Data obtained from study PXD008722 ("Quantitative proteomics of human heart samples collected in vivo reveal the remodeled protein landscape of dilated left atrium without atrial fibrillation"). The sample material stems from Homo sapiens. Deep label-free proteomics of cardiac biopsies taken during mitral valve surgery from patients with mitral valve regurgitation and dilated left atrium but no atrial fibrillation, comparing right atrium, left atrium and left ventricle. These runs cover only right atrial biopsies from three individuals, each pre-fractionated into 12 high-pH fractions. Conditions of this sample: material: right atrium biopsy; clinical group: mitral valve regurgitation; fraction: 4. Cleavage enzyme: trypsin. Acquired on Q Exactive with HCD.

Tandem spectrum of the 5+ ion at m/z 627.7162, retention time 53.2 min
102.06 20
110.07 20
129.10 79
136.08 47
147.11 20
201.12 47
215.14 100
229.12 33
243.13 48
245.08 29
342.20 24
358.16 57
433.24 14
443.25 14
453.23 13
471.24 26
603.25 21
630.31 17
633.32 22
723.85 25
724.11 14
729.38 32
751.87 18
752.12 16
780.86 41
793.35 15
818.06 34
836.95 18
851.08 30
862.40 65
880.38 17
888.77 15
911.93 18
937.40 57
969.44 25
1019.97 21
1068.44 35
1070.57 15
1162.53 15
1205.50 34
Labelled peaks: [(215.14, "a(2)"), (129.10, "y(1)-18"), (862.40, "y(15)^2"), (358.16, "b(3)"), (937.40, "y(9)"), (243.13, "b(2)"), (201.12, "y(2)-17"), (136.08, "Imm-Y"), (780.86, "y(14)^2"), (1068.44, "y(10)"), (1205.50, "y(11)"), (818.06, "y(22)^3"), (229.12, "int. DL"), (851.08, "y(23)^3"), (245.08, "int. ED"), (471.24, "b(4)"), (969.44, "y(17)^2"), (342.20, "int. DLI"), (633.32, "y(6)"), (1019.97, "y(18)^2"), (603.25, "y(11)^2"), (147.11, "y(1)"), (110.07, "Imm-H"), (102.06, "Imm-E"), (911.93, "y(16)^2"), (880.38, "y(8)"), (1162.53, "y(21)^2"), (793.35, "y(7)"), (888.77, "y(24)^3"), (433.24, "y(4)"), (443.25, "a(4)"), (453.23, "b(4)-18")]
Hits:
  LEDLIVKDGLTDVYNKIHMGSC[+57.0215]AENTAK - 0.99
Modifications: carbamidomethylation on C22
Formula: C134H220N36O46S2
Calculated mass: 3133.5424 Da
Explained intensity: 87%
Cleavages seen: 19 of 27
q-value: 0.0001
Source protein: Acetyl-CoA acetyltransferase, mitochondrial (ACAT1, P24752)
Species: Homo sapiens
Observed mass: 3133.545 Da